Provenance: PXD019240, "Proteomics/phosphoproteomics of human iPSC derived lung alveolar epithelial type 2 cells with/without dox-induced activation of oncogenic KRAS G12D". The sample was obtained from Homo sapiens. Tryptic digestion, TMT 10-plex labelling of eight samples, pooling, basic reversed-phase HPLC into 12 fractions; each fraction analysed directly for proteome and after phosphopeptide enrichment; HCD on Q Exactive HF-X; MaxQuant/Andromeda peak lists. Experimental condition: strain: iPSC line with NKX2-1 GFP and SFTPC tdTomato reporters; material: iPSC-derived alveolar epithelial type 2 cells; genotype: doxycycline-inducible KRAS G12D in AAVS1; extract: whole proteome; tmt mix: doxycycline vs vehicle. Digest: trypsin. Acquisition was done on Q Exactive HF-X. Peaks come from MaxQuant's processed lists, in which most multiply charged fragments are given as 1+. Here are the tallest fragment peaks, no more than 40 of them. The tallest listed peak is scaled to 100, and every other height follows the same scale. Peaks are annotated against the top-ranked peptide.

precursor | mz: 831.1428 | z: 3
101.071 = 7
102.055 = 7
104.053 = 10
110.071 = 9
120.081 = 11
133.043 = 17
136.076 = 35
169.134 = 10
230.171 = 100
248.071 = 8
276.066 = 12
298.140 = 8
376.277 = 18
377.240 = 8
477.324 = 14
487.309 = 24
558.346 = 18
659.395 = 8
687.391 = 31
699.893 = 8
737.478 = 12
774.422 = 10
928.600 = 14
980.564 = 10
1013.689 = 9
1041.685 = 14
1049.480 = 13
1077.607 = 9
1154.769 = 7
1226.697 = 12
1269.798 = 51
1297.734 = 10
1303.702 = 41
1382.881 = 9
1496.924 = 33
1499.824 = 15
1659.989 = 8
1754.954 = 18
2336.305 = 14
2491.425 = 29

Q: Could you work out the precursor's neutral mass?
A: M = (m/z − 1.00728) × 3 = 2490.407 Da.

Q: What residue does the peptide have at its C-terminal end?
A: K, that is, lysine.

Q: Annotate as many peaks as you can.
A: {"376.277": "y1", "477.324": "y2", "737.478": "y4", "980.564": "y7", "377.240": "b1", "1226.697": "b6", "1297.734": "b7", "699.893": "b8^2", "1754.954": "b12", "2491.425": "precursor", "101.071": "Q immonium", "120.081": "F immonium", "136.076": "Y immonium", "230.171": "tag ion"}

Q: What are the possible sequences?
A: {"[+229.1629]-FSNQYK[+229.1629]ATIGADFLTK[+229.1629]": "99%"}

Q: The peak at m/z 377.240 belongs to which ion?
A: Peak m/z 377.240 -> b1: the first residue (F), charge 1+.

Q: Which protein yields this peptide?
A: Ras-related protein Rab-7a (RAB7A, P51149), residues 33 to 48.

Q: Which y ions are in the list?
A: y1, y2, y4 and y7.

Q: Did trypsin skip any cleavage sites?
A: Yes, 1: after K6.